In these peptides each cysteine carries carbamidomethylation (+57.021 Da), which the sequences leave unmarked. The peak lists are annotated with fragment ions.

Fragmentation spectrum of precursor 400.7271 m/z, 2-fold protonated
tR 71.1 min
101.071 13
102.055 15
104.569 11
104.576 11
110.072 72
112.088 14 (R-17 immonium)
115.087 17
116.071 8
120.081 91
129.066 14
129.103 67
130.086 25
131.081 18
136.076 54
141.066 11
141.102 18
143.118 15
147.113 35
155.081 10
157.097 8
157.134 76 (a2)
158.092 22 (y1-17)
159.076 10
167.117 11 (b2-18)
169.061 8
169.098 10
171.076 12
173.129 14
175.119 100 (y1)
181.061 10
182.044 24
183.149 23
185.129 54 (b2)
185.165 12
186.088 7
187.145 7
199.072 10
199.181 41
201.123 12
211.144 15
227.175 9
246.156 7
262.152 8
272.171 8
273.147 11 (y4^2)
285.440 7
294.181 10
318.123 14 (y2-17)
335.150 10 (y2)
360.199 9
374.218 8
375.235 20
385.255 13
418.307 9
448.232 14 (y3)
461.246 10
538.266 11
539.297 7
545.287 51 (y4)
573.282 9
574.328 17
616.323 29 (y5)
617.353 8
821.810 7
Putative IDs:
- ALAPLCR 0.98
Elemental formula: C34H61N11O9S
Share of listed intensity explained: 31%
Cleavages seen: 5 of 6
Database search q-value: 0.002
Taxon: Bordetella bronchiseptica
Stretches of unproven order: A1-L2

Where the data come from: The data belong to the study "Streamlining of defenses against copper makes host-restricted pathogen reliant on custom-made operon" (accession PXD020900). Sample from Bordetella bronchiseptica. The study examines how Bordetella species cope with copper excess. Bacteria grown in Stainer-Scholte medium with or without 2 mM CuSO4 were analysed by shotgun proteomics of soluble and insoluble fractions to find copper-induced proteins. Experimental condition: material: cells; medium: Stainer-Scholte medium. Proteins were cut into peptides with trypsin. Acquired on Q Exactive.